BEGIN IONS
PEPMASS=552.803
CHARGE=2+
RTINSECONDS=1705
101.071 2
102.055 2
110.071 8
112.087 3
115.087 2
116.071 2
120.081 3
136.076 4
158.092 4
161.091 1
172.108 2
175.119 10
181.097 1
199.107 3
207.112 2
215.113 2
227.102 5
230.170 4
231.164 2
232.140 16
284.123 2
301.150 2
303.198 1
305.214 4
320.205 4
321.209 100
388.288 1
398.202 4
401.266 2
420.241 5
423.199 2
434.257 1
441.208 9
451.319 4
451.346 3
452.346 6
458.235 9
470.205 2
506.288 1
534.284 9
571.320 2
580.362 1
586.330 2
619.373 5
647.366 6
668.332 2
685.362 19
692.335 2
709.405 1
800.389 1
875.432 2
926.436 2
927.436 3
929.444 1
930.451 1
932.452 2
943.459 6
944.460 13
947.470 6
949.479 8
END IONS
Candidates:
#1 (+304.21)-DNIPEGR (98%)
Chemical formula: C40[13C]7H78N12[15N]2O16; Calculated monoisotopic mass: 1103.5896 Da; Intensity explained: 33%; Bond coverage: 5 of 6; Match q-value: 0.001; Source protein: Complement C3 (C3, Q2UVX4); Location: 427-433; Observed mass: 1103.591 Da; Order taken from the database: P4-E5
Ions assigned: {"imm E": 102.055, "imm R-NH3": 112.087, "y1-NH3": 158.092, "y1": 175.119, "y2-NH3": 215.113, "y2": 232.140, "internal PEG": 284.123, "intact tag": 305.214, "b1": 420.241, "y4-NH3": 441.208, "y4": 458.235, "a2": 506.288, "b2": 534.284, "y5": 571.320, "a3": 619.373, "b3": 647.366, "y6-NH3": 668.332, "y6": 685.362}

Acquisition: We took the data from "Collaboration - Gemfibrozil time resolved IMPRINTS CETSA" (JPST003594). The sample originates from Homo sapiens. Experimental condition: strain: PC3; fraction: 17. The protease used was trypsin. These are HCD spectra acquired on Q Exactive.